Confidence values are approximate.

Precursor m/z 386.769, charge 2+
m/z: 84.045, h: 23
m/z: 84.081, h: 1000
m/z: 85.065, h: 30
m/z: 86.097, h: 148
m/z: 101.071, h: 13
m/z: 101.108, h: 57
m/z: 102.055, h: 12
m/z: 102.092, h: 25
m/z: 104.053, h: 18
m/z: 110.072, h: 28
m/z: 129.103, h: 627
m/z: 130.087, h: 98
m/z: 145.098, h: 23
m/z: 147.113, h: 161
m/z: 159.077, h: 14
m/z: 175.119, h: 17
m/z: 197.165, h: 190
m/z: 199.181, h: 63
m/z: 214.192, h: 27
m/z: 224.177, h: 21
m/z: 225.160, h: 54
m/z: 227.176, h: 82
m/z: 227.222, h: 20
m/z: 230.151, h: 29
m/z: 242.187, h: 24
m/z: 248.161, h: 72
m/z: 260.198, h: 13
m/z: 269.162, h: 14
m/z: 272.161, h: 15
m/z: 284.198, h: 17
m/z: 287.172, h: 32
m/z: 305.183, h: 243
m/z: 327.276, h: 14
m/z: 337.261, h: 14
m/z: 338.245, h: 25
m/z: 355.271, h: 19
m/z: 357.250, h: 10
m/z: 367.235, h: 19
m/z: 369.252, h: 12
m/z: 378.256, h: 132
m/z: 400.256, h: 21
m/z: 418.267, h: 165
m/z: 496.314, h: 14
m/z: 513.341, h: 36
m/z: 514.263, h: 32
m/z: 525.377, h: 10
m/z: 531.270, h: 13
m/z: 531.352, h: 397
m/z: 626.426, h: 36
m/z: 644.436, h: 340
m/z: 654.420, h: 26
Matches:
1. KILIGTK | very strong
Modified residues: none
Share of listed intensity explained: 88%
Species: Danio rerio
Precursor neutral mass: 771.523 Da
What each peak is:
m/z 84.081: Imm-K-17
m/z 86.097: Imm-L/I
m/z 101.108: a1
m/z 129.103: y1-18
m/z 130.087: y1-17
m/z 147.113: y1
m/z 159.077: internal GT
m/z 199.181: internal IL-28
m/z 214.192: a2
m/z 224.177: b2-18
m/z 225.160: b2-17
m/z 227.176: internal IL
m/z 230.151: y2-18
m/z 242.187: b2
m/z 248.161: y2
m/z 272.161: internal IGT
m/z 284.198: internal LIG
m/z 287.172: y3-18
m/z 305.183: y3
m/z 327.276: a3
m/z 337.261: b3-18
m/z 338.245: b3-17
m/z 355.271: b3
m/z 378.256: precursor-17^2+
m/z 400.256: y4-18
m/z 418.267: y4
m/z 513.341: y5-18
m/z 525.377: b5
m/z 531.352: y5
m/z 626.426: b6
m/z 644.436: y6

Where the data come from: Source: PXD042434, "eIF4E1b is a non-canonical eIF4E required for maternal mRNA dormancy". Sampled organism(s): Danio rerio. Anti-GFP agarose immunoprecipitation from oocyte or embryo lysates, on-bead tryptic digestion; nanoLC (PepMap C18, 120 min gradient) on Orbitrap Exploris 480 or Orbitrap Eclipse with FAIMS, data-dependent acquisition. Digestion of the proteins employed trypsin. Method used for fragmentation: HCD.